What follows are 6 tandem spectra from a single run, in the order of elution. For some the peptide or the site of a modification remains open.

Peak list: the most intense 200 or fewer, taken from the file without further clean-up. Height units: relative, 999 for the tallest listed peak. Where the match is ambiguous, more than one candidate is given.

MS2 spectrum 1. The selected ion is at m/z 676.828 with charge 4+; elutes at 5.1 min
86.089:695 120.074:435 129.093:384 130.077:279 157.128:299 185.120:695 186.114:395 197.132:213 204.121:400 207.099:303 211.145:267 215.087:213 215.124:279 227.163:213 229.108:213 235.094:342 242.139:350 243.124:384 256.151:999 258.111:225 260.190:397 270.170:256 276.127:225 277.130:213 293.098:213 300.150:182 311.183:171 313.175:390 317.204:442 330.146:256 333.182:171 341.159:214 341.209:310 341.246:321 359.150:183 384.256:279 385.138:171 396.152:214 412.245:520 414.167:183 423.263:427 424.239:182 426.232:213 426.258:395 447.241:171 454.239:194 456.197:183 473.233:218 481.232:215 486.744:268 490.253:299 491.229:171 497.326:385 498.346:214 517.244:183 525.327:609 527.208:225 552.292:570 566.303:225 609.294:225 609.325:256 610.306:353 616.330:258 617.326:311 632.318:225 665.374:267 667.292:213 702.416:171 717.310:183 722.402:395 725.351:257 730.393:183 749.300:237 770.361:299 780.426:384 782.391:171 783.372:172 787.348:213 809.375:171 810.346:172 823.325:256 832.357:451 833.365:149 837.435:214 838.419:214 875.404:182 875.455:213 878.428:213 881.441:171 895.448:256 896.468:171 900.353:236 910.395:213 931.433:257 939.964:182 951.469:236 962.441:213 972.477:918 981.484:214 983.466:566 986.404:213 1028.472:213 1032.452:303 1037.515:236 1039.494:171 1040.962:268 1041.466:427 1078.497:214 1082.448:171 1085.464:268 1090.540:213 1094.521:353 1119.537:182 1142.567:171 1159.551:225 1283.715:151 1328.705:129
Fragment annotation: 260.190 (y2+), 423.263 (y3+), 552.292 (y4+), 665.374 (y5+), 333.182 (y5++), 780.426 (y6+), 981.484 (y8+), 491.229 (y8++), 783.372 (y12++), 875.404 (y14++), 939.964 (y15++), 983.466 (y16++), 1040.962 (y17++), 1090.540 (y18++), 185.120 (b2+), 426.258 (b5+), 525.327 (b6+), 1078.497 (y9-NH3+), 810.346 (y13-NH3++), 931.433 (y15-NH3++), 1032.452 (y17-NH3++), 1159.551 (y20-H2O++), 157.128 (a2+), 341.209 (ALGV internal), 1041.466 (y17++ 13C)
Peptide call: LAALGVVDSEIAH[+57.0215]EFNSNDLEYLK (low, 45%) / LAALGVVDSEIAHE[+57.0215]FNSNDLEYLK (very low, 10%) / LAALGVVDSEIAHEFNSNDLE[+57.0215]YLK (very low, 5%) / LAALGVVDSEIAHEFNSND[+57.0215]LEYLK (very low, 5%) / other (very low, 35%)
The fragments leave the site open.
Measured neutral mass: 2703.283 Da

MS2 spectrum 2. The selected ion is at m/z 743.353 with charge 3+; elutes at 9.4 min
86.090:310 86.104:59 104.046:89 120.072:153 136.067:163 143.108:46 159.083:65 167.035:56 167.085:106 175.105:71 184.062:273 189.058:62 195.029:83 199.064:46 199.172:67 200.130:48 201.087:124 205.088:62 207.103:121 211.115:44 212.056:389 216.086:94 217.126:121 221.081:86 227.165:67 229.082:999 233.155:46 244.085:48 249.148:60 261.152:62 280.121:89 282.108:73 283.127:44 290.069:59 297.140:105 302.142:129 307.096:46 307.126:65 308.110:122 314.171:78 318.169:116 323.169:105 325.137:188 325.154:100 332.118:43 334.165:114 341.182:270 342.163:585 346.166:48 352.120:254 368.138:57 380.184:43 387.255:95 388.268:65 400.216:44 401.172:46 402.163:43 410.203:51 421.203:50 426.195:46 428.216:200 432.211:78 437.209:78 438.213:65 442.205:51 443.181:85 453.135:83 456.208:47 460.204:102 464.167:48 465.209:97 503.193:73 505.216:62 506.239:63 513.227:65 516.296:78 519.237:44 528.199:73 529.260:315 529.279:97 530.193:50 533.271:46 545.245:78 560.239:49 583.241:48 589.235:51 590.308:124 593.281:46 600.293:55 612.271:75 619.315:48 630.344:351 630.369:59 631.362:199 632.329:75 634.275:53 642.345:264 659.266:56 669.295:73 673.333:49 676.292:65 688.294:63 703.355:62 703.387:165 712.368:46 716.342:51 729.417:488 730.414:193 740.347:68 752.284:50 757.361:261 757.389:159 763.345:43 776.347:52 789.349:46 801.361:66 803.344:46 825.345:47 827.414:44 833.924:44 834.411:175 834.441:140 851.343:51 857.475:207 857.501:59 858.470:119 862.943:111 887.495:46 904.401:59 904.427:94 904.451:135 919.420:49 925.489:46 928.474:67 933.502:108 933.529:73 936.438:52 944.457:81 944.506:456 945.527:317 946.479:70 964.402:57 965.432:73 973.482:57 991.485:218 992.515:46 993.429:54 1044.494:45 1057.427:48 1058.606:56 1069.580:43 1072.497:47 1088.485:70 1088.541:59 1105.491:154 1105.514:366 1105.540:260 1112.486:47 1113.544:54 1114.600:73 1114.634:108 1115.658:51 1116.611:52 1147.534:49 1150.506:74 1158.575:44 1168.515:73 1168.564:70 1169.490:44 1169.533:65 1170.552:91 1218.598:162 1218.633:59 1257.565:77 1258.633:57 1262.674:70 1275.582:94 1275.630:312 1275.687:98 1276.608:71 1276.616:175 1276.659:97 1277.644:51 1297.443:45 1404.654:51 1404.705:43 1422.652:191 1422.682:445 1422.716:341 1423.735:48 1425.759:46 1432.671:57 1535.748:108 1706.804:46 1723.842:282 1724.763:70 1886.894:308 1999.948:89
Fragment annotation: 341.182 (y2+), 428.216 (y3+), 529.279 (y4+), 642.345 (y5+), 757.389 (y6+), 904.451 (y7+), 991.485 (y8+), 1105.540 (y9+), 1218.598 (y10+), 1275.630 (y11+), 1422.716 (y12+), 1535.748 (y13+), 833.924 (y14++), 1723.842 (y15+), 1886.894 (y16+), 1999.948 (y17+), 342.163 (b3+), 410.203 (y3-H2O+), 740.347 (y6-NH3+), 973.482 (y8-H2O+), 1088.485 (y9-NH3+), 1258.633 (y11-NH3+), 1404.705 (y12-H2O+), 703.355 (y12-NH3++), 1706.804 (y15-NH3+), 325.154 (b3-NH3+), 545.245 (b5-NH3+), 676.292 (b6-NH3+), 789.349 (b7-NH3+), 936.438 (b8-NH3+), 993.429 (b9-NH3+), 314.171 (a3+), 465.209 (LYGM internal), 1276.616 (y11+ 13C), 1423.735 (y12+ 13C)
Peptide call: NNLYGMIFGLNSFDITSH[+57.0215]K (moderate, 75%) / other (very low, 25%)
Measured neutral mass: 2227.037 Da

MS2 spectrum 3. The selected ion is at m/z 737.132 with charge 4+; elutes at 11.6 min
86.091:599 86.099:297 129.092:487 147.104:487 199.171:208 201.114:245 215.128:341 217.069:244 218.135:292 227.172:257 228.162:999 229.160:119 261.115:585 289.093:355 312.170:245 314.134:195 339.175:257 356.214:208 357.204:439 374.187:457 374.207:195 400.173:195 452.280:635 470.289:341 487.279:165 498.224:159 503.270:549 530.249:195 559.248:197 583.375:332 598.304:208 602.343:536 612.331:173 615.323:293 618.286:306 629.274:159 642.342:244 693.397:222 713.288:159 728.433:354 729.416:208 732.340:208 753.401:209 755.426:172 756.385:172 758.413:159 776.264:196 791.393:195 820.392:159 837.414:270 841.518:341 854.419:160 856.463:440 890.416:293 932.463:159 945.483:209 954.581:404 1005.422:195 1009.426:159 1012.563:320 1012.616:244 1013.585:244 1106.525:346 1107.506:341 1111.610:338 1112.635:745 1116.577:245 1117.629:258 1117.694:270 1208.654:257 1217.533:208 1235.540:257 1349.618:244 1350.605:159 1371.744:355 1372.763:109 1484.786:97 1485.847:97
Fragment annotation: 503.270 (y5+), 602.343 (y6+), 890.416 (y8+), 1005.422 (y9+), 1106.525 (y10+), 1235.540 (y11+), 618.286 (y11++), 357.204 (b3+), 470.289 (b4+), 583.375 (b5+), 1012.563 (b9+), 1111.610 (b10+), 1208.654 (b11+), 1371.744 (b12+), 1484.786 (b13+), 201.114 (y2-NH3+), 215.128 (y4-NH3++), 1217.533 (y11-H2O+), 452.280 (b4-H2O+), 228.162 (a2+), 356.214 (ILE internal), 374.207 (PYL internal), 400.173 (QVGD internal), 487.279 (PYLI internal), 729.416 (PYLILE internal), 86.099 (Imm-L/I), 1372.763 (b12+ 13C)
Peptide call: [+57.0215]-VVTLIGKDEVPYLILETDC[+57.0215]QVGDIAK (low, 40%) / other (low, 60%)
Measured neutral mass: 2944.499 Da

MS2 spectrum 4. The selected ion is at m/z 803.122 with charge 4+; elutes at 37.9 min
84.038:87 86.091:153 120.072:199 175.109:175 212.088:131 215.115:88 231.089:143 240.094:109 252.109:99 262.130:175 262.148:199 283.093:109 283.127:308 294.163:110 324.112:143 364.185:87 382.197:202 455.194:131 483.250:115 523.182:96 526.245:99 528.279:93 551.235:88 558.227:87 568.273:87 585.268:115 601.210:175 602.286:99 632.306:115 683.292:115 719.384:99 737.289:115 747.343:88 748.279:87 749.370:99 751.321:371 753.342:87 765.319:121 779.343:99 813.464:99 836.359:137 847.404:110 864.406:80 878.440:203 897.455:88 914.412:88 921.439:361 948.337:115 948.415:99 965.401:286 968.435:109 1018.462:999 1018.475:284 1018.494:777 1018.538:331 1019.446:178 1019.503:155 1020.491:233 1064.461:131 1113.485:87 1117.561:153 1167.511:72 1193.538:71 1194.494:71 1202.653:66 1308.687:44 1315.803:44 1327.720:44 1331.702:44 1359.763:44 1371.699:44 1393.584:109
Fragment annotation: 751.321 (y6+), 864.406 (y7+), 921.439 (y8+), 1018.494 (y9+), 1117.561 (y10+), 455.194 (b4+), 765.319 (b6+), 836.359 (b7+), 965.401 (b8+), 1064.461 (b9+), 1193.538 (b10+), 847.404 (y7-NH3+), 324.112 (b3-NH3+), 601.210 (b5-NH3+), 748.279 (b6-NH3+), 1019.503 (y9+ 13C)
Peptide call: NPENYFAEVEQAAFTPANVVPGIGYSPD[+57.0215]R (very low, 35%) / other (moderate, 65%)
Measured neutral mass: 3208.459 Da

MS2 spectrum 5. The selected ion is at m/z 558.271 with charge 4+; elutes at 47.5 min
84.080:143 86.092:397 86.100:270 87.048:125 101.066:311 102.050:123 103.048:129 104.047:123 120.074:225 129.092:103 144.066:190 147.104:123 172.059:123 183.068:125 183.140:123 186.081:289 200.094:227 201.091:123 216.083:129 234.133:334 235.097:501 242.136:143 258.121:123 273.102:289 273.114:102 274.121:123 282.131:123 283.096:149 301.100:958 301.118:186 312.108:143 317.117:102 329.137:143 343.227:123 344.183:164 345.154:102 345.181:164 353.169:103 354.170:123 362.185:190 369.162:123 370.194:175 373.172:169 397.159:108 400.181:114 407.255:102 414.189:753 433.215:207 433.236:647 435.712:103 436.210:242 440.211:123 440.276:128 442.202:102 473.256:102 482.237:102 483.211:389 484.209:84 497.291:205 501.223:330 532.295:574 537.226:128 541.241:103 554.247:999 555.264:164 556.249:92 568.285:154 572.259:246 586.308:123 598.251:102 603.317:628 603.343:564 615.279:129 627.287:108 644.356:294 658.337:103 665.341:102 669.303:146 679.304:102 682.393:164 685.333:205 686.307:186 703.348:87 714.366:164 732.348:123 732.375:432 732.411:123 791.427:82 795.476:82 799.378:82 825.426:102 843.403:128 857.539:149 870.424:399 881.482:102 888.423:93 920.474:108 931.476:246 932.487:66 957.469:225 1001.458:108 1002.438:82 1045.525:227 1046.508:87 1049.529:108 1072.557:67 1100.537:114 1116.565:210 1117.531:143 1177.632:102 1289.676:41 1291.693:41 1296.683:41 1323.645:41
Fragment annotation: 234.133 (y2+), 362.185 (y3+), 433.236 (y4+), 532.295 (y5+), 603.343 (y6+), 732.375 (y7+), 931.476 (y9+), 1045.525 (y10+), 1116.565 (y11+), 301.118 (b2+), 414.189 (b3+), 501.223 (b4+), 572.259 (b5+), 685.333 (b6+), 870.424 (b8+), 1001.458 (b9+), 344.183 (y3-H2O+), 345.181 (y3-NH3+), 586.308 (y6-NH3+), 714.366 (y7-H2O+), 843.403 (y8-NH3+), 283.096 (b2-H2O+), 397.159 (b3-NH3+), 483.211 (b4-H2O+), 554.247 (b5-H2O+), 273.114 (a2+), 329.137 (AQE internal), 400.181 (AQEA internal), 84.080 (Imm-K-NH3), 484.209 (b4-H2O+ 13C), 932.487 (y9+ 13C)
Peptide call: [+57.0215]-NEISAIQGMIANAQEAVAQSK (moderate, 70%) / other (very low, 30%)
Measured neutral mass: 2229.055 Da

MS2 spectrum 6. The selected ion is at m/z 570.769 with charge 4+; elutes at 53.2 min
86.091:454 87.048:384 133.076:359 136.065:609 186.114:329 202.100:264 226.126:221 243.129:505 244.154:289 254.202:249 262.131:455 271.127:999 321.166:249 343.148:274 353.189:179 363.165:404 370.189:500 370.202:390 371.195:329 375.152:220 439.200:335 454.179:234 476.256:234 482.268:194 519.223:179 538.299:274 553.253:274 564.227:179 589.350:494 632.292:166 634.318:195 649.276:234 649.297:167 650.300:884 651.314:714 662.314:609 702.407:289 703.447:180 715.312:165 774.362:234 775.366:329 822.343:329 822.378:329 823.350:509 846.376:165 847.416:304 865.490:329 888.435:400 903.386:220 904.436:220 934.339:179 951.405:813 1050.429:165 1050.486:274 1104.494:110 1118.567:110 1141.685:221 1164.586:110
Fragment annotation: 439.200 (y3+), 553.253 (y4+), 650.300 (y5+), 822.378 (y7+), 951.405 (y8+), 1050.486 (y9+), 370.202 (b3+), 662.314 (b5+), 775.366 (b6+), 904.436 (b7+), 632.292 (y5-H2O+), 353.189 (b3-NH3+), 634.318 (a5+), 651.314 (y5+ 13C)
Peptide call: [+57.0215]-NVVYEIENVLVEGDPNYEK (very low, 35%) / other (moderate, 65%)
Measured neutral mass: 2279.047 Da

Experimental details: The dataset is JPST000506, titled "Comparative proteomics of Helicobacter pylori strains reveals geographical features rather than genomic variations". Experimental condition: organism: Helicobacter pylori. The enzyme used for digestion was trypsin.